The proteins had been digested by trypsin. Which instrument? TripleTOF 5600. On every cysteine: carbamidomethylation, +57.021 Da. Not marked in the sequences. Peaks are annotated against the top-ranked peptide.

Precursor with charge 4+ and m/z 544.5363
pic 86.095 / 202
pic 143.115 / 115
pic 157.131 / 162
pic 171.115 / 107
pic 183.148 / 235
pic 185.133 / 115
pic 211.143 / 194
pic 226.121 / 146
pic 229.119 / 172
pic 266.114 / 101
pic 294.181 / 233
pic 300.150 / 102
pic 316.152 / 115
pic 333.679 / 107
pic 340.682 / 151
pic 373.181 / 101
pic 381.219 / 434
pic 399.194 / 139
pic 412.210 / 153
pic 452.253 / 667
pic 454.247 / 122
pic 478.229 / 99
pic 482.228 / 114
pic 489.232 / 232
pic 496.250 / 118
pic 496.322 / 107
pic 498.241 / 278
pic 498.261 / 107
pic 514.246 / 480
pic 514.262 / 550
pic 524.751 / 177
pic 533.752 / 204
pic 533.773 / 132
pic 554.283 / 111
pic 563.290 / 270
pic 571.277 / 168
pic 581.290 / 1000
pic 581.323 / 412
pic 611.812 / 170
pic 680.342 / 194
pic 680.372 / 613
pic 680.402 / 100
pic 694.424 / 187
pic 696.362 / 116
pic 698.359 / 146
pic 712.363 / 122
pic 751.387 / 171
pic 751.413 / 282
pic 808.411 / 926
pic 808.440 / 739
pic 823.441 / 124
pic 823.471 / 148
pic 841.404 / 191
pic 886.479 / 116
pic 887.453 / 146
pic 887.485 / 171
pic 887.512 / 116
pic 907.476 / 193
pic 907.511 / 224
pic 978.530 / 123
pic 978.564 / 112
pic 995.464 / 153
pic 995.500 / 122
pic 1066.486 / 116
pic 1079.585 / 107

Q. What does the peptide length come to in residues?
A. Residue count: 22.

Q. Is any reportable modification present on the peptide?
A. No, none.

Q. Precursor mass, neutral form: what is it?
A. Computed: 2174.116 Da. Method: (m/z − 1.00728) × 4.

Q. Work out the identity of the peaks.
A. 86.10 -> Imm-L/I | 157.13 -> a2 | 294.18 -> y2 | 340.68 -> y6(2+) | 381.22 -> y3 | 452.25 -> y4 | 454.25 -> y9(2+) | 496.32 -> b5 | 514.25 -> internal PITSD | 563.29 -> y5-H2O | 581.29 -> y5 | 680.37 -> y6 | 698.36 -> b7 | 751.39 -> y7 | 808.41 -> y8 | 907.48 -> y9 | 978.53 -> y10 | 1079.59 -> y11

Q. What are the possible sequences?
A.
1. LAPITSDPTEATAVGAVEASFK [firm]